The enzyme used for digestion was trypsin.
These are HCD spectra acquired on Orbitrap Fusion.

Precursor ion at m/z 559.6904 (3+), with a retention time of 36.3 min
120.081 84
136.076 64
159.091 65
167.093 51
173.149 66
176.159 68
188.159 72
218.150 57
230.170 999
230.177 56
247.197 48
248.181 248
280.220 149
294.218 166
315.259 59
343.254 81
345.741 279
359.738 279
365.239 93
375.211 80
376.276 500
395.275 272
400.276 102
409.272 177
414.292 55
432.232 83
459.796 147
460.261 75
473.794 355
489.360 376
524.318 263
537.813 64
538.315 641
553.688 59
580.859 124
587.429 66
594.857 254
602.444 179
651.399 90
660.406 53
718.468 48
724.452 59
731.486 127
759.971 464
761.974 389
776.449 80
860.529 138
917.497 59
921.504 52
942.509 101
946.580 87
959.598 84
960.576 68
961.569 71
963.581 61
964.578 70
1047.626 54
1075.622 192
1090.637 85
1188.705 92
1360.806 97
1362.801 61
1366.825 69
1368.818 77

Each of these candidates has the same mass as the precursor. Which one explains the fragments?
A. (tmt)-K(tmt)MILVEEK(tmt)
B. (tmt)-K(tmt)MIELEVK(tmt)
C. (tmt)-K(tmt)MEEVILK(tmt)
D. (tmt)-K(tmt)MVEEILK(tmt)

Result: D, (tmt)-K(tmt)MVEEILK(tmt).

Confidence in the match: confident
Fragment matches: 230.170 -> whole tag; 294.218 -> b1^2; 359.738 -> b2^2; 376.276 -> y1; 409.272 -> b3^2; 473.794 -> b4^2; 489.360 -> y2; 538.315 -> b5^2; 553.688 -> prec-H2O^3; 587.429 -> b1; 594.857 -> b6^2; 602.444 -> y3; 651.399 -> b7^2; 718.468 -> b2; 731.486 -> y4; 860.529 -> y5; 946.580 -> b4; 959.598 -> y6; 1047.626 -> a5; 1075.622 -> b5; 1090.637 -> y7; 1188.705 -> b6